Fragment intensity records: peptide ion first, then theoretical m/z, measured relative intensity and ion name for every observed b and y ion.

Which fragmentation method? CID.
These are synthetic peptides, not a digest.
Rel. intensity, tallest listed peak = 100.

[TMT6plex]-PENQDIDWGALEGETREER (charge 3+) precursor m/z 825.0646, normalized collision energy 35
304.162,11(y2) 345.680,4(y5++) 433.204,2(y3) 438.712,9(y7++)
456.266,5(b2) 503.233,1(y8++) 570.308,3(b3) 595.294,1(y10++)
623.805,2(y11++) 690.353,3(y5) 698.367,4(b4) 716.844,100(y12++)
774.358,2(y13++) 813.394,20(b5) 830.900,4(y14++) 876.417,3(y7)
888.413,3(y15++) 926.478,6(b6) 1005.460,2(y8) 1009.464,9(y17++)
1020.995,5(b16++) 1041.505,49(b7) 1085.516,35(b17++) 1150.037,20(b18++)
1227.584,1(b8) 1284.606,1(b9) 1355.643,2(b10) 1432.682,3(y12)
1597.770,3(b12) 1783.834,1(b14)

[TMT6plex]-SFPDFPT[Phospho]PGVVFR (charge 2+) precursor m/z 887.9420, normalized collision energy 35
317.202,3(b1) 421.256,4(y3) 428.210,2(y7++) 464.271,8(b2)
476.736,2(y8++) 520.324,2(y4) 550.270,2(y9++) 561.323,2(b3)
577.346,3(y5) 607.784,2(y10++) 656.310,9(y11++) 674.398,100(y6)
676.350,53(b4) 729.844,4(y12++) 823.419,24(b5) 855.412,33(y7)
920.472,2(b6) 952.465,4(y8) 1099.534,16(y9) 1101.486,3(b7)
1214.561,4(y10) 1255.560,1(b9) 1311.613,5(y11) 1354.628,4(b10)
1453.697,1(b11) 1458.682,1(y12) 1600.765,3(b12)

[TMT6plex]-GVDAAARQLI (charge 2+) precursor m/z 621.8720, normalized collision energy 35
245.186,2(y2) 287.192,5(b1) 336.214,1(y6++) 371.732,1(y7++)
386.260,7(b2) 429.246,3(y8++) 435.753,31(b7++) 499.783,27(b8++)
501.287,90(b3) 529.346,3(y4) 556.325,25(b9++) 572.324,11(b4)
600.383,14(y5) 643.361,20(b5) 671.420,5(y6) 714.398,15(b6)
742.457,100(y7) 857.484,11(y8) 870.500,4(b7) 956.552,4(y9)

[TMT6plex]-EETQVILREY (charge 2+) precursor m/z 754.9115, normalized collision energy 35
359.213,25(b1) 467.225,11(y3) 488.255,32(b2) 580.309,16(y4)
589.303,9(b3) 599.853,70(b8++) 664.375,100(b9++) 693.393,23(y5)
717.362,46(b4) 792.461,14(y6) 816.430,81(b5) 920.520,14(y7)
929.514,70(b6) 1021.568,49(y8) 1042.598,28(b7) 1150.610,28(y9)

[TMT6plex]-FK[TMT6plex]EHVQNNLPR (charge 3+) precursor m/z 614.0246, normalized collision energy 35
175.119,3(y1) 272.172,10(y2) 367.752,8(b2++) 377.239,7(b1)
385.256,5(y3) 420.738,1(y7++) 432.273,65(b3++) 489.267,7(y8++)
499.299,7(y4) 500.803,100(b4++) 550.337,58(b5++) 671.388,14(b7++)
728.409,58(b8++) 732.418,11(y10++) 734.497,3(b2) 741.400,42(y6)
784.951,59(b9++) 833.477,37(b10++) 840.469,28(y7) 863.539,6(b3)
977.528,21(y8) 1000.598,3(b4) 1099.666,1(b5) 1106.570,4(y9)

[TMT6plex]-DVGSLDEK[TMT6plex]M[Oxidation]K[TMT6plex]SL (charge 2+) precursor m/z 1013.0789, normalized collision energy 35
345.197,18(b1) 444.266,6(b2) 501.287,3(b3) 576.392,7(y3)
588.319,8(b4) 605.367,15(y6++) 651.869,3(b8++) 662.881,2(y7++)
701.403,8(b5) 719.423,4(y8++) 723.427,5(y4) 725.387,3(b9++)
762.939,5(y9++) 791.450,7(y10++) 816.430,69(b6) 840.984,100(y11++)
904.016,19(b10++) 945.473,12(b7) 947.532,19(b11++) 1080.685,6(y5)
1209.728,34(y6) 1302.731,8(b8) 1324.755,6(y7) 1437.839,2(y8)
1449.766,2(b9) 1524.871,3(y9) 1581.892,3(y10) 1680.961,9(y11)
1807.024,4(b10)

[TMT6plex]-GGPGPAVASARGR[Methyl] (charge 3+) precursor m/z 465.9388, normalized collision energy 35
189.135,3(y1) 201.632,1(y3++) 237.151,3(y4++) 246.156,4(y2)
280.667,5(y5++) 287.192,4(b1) 316.185,9(y6++) 344.213,10(b2)
365.720,8(y7++) 401.238,2(y8++) 402.257,3(y3) 441.266,8(b3)
449.764,18(y9++) 473.294,3(y4) 478.275,2(y10++) 498.287,100(b4)
526.802,19(y11++) 555.312,16(y12++) 560.326,14(y5) 575.830,16(b11++)
595.340,1(b5) 604.341,30(b12++) 631.363,20(y6) 666.377,83(b6)
730.432,7(y7) 765.446,11(b7) 801.469,2(y8) 836.483,3(b8)
898.522,1(y9)

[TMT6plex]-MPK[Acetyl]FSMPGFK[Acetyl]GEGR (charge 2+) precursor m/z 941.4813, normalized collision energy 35
361.211,29(b1) 418.204,3(y4) 458.263,1(b2) 588.310,4(y5)
628.369,9(b3) 712.853,1(y12++) 732.883,1(b10++) 735.378,4(y6)
761.393,16(b11++) 775.437,11(b4) 792.400,5(y7) 825.915,2(b12++)
854.425,1(b13++) 862.469,16(b5) 889.453,63(y8) 993.510,25(b6)
1020.493,13(y9) 1090.563,2(b7) 1107.525,27(y10) 1147.584,2(b8)
1254.594,26(y11) 1294.653,4(b9) 1424.699,4(y12) 1464.758,4(b10)
1521.752,100(y13) 1650.822,6(b12) 1707.844,2(b13)